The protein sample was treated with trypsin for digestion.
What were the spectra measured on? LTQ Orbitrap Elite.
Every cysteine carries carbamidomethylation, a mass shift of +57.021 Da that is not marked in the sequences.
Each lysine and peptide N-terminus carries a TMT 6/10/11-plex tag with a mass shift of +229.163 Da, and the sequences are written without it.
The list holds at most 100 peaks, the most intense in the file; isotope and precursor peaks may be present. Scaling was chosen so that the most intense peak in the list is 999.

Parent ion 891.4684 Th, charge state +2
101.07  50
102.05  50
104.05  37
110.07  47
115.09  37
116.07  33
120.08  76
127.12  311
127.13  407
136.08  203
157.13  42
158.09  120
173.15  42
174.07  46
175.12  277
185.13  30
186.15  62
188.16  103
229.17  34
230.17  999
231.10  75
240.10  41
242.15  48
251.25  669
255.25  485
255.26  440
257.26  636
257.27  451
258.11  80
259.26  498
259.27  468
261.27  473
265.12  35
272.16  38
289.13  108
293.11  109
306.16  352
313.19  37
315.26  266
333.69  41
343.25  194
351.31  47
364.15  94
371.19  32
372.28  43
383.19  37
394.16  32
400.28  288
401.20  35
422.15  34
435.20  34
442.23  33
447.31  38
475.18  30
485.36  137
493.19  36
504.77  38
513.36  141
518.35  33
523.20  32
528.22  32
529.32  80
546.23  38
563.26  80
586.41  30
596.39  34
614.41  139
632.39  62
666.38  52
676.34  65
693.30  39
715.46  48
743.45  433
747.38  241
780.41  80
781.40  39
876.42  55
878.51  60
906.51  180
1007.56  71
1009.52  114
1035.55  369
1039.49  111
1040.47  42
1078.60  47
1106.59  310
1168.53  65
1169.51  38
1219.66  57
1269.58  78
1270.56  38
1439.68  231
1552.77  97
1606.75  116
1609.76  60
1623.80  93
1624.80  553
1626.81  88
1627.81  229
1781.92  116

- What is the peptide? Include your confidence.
  LGLTEYEAIQEMR (high, 99%)

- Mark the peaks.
  101.07: Imm-Q, 102.05: Imm-E, 104.05: Imm-M, 127.12: reporter, 127.13: reporter, 136.08: Imm-Y, 158.09: y1-NH3, 175.12: y1, 230.17: tag ion, 272.16: int. GLT, 289.13: y2-NH3, 306.16: y2, 313.19: int. AIQ, 315.26: a1, 343.25: b1, 364.15: int. YEA, 371.19: int. IQE, 372.28: a2, 394.16: int. TEY, 400.28: b2, 401.20: int. GLTE, 422.15: int. EYE, 435.20: y3, 442.23: int. EAIQ, 485.36: a3, 493.19: int. EYEA, 513.36: b3, 523.20: int. TEYE, 546.23: y4-NH3, 563.26: y4, 586.41: a4, 596.39: b4-H2O, 614.41: b4, 676.34: y5, 715.46: a5, 743.45: b5, 747.38: y6, 876.42: y7, 906.51: b6, 1007.56: a7, 1035.55: b7, 1039.49: y8, 1078.60: a8, 1106.59: b8, 1168.53: y9, 1269.58: y10, 1439.68: y12, 1781.92: precursor